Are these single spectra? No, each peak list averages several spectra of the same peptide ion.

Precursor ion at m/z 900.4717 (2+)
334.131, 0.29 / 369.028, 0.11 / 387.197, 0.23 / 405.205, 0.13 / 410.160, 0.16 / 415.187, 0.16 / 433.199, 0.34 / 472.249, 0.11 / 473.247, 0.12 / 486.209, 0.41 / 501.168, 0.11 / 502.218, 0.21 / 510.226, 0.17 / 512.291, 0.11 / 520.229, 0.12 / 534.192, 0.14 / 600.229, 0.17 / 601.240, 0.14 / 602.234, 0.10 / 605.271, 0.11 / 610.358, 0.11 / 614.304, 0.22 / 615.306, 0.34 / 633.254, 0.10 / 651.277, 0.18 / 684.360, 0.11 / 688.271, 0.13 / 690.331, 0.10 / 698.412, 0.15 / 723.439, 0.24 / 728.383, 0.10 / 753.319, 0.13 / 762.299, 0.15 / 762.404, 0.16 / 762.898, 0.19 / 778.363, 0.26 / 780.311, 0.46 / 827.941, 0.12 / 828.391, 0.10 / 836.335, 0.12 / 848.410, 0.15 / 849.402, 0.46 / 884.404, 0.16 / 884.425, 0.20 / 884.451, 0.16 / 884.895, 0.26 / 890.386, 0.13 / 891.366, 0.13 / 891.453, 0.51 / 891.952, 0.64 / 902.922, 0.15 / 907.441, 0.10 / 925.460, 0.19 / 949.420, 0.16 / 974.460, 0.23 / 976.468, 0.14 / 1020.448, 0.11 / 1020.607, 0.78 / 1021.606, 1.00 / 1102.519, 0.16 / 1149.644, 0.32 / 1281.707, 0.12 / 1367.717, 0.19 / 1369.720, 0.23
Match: EFGVSMEPSILVNHIK (confidence 99%)
Modifications: none
Calculated monoisotopic mass: 1798.9288 Da
Annotated peaks:
mz,ion
334.131,b(3)+
405.205,a(4)+
415.187,b(4)-H2O+
433.199,b(4)+
502.218,b(5)-H2O+
520.229,b(5)+
610.358,y(5)+
633.254,b(6)-H2O+
651.277,b(6)+
684.360,y(12)++
723.439,y(6)+
762.299,b(7)-H2O+
762.404,y(14)++
762.898,y(14)++ isotope
780.311,b(7)+
891.453,prec-H2O++
891.952,prec-NH3++
1020.607,y(9)+
1149.644,y(10)+
1367.717,y(12)+

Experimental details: Source organism: Zea mays. Note that fragmentation was by CID.